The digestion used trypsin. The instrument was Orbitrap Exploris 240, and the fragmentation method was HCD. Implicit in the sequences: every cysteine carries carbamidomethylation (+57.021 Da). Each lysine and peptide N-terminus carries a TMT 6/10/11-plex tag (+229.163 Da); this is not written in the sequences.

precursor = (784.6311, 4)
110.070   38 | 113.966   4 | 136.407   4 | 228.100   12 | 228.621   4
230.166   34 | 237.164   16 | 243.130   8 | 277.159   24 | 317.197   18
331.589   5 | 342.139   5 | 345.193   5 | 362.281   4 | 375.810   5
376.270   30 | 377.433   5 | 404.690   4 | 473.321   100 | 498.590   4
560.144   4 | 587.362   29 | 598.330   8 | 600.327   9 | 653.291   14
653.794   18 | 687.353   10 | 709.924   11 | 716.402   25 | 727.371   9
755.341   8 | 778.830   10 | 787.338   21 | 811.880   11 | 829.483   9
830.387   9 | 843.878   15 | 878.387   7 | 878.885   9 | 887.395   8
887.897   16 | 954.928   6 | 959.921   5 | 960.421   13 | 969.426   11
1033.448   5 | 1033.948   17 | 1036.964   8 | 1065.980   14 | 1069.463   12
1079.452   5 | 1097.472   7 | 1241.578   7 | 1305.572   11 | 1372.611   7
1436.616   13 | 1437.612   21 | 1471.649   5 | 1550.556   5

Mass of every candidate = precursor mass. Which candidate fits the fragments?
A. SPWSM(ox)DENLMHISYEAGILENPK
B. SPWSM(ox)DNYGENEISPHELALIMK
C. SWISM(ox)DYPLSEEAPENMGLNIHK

Select A (SPWSM(ox)DENLMHISYEAGILENPK). The matched b and y ions number 15 for A, 4 for B and 2 for C.

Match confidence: 98%
Peaks accounted for:
* 376.270 = y1
* 473.321 = y2
* 237.164 = y2 2+
* 587.362 = y3
* 716.402 = y4
* 829.483 = y5
* 317.197 = b1
* 600.327 = b3
* 687.353 = b4
* 1305.572 = b9
* 1436.616 = b10
* 787.338 = b11 2+
* 843.878 = b12 2+
* 887.395 = b13 2+
* 1033.448 = b15 2+
* 1097.472 = b17 2+
* 1241.578 = b9-CH4SO
* 1372.611 = b10-CH4SO
* 778.830 = b11-NH3 2+
* 878.387 = b13-H2O 2+
* 878.885 = b13-NH3 2+
* 959.921 = b14-H2O 2+
* 960.421 = b14-NH3 2+
* 243.130 = internal LE
* 110.070 = imm(H)
* 230.166 = cleaved tag
* 887.897 = b13 2+ M+1
* 1437.612 = b10 M+1